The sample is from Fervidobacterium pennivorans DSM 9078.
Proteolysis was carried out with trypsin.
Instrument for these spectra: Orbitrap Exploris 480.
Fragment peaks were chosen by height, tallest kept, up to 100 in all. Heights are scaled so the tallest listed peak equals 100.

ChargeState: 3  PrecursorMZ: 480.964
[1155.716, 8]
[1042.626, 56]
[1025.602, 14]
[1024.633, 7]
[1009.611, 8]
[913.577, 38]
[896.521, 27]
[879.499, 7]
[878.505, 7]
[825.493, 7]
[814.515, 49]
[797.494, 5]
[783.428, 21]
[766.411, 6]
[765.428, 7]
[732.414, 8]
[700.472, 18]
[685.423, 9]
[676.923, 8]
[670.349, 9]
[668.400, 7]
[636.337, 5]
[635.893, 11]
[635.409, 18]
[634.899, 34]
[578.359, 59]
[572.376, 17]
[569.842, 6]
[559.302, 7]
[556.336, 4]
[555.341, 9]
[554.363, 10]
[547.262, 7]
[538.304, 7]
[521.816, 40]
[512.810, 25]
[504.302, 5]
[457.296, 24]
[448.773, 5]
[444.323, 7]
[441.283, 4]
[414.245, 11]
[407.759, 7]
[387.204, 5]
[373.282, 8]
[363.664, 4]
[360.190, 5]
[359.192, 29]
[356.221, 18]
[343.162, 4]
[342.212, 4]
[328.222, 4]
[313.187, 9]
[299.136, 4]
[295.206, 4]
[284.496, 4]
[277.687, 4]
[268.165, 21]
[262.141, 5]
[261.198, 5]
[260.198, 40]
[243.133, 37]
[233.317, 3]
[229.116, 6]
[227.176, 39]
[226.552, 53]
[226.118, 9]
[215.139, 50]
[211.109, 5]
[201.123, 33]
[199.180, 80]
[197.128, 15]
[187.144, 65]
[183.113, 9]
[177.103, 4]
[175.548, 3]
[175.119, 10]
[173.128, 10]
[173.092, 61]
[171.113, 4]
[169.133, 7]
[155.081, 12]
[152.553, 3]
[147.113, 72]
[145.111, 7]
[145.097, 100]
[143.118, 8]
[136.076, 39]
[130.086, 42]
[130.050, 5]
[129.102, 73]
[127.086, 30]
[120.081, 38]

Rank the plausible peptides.
1. ATLIEVNKQAILK 99%

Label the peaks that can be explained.
ion	m/z
y1-H2O	129.102
y1-NH3	130.086
a2	145.097
y1	147.113
b2-H2O	155.081
b2	173.092
y3++	187.144
internal-TL-H2O	197.128
internal-LI-CO	199.180
internal-EV-CO	201.123
internal-EV-H2O	211.109
internal-TL	215.139
internal-LI	227.176
internal-EV	229.116
internal-IE	243.133
y2	260.198
b3-H2O	268.165
internal-QAI	313.187
internal-TLI	328.222
internal-VNK	342.212
internal-EVN	343.162
internal-LIE	356.221
y3	373.282
y7++	407.759
internal-KQAI	441.283
y4	444.323
y8++	457.296
y9-H2O++	512.810
y9++	521.816
y10-NH3++	569.842
y5	572.376
y10++	578.359
y11++	634.899
y12++	685.423
y6	700.472
y7-NH3	797.494
y7	814.515
y8	913.577
y9-NH3	1025.602
y9	1042.626
y10	1155.716

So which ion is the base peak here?
The peak at m/z 145.097 belongs to a2, i.e. the first 2 residues (AT), charge 1+, minus CO.

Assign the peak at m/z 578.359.
You are looking at y10++ at m/z 578.359, which corresponds to the last 10 residues (IEVNKQAILK), charge 2+.

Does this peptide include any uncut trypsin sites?
Cleavage was missed after K8, for a total of 1.

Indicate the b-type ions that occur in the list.
b2.